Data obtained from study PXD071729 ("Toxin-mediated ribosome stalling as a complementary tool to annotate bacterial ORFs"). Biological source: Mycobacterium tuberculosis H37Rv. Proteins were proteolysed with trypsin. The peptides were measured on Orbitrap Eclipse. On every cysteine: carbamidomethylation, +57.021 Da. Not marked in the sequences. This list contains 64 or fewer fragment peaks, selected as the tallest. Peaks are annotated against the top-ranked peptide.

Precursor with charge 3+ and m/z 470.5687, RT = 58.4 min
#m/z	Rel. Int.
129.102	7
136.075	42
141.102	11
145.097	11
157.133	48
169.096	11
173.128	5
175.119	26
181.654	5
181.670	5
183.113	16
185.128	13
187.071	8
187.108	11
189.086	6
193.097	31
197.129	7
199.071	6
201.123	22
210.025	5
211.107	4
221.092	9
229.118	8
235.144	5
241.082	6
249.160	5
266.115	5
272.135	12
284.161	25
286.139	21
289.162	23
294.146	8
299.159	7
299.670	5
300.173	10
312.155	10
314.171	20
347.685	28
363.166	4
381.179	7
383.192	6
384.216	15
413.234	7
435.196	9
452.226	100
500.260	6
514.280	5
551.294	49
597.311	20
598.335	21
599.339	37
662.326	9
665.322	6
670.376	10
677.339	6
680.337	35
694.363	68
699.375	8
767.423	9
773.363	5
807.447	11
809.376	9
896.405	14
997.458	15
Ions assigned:
imm Y 136.075
a2 157.133
internal VT-CO 173.128
y1 175.119
internal VT-H2O 183.113
b2 185.128
internal TS 189.086
internal VT 201.123
internal EV-H2O 211.107
internal EV 229.118
y2-NH3 272.135
y2 289.162
b3 314.171
b4 413.234
y3-NH3 435.196
y3 452.226
b5 514.280
y4 551.294
y5-H2O 662.326
y5 680.337
y6 809.376
y7 896.405
y8 997.458
Peptide matches: {"AIEVTSEEVYNR": "99%"}
Molecular formula: C60H96N16O23; Precursor error: +0.6 ppm; Bond coverage: 10 of 11; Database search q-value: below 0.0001; Species: Mycobacterium tuberculosis; Observed mass: 1408.684 Da; Order not fixed by the main ion series: A1-I2
Likely interfering peptide: GYVDAVIPPSHTR/3 at m/z 471.25, with b2 221.092, y4 500.260, y5 597.311, y6 694.363, y7 807.447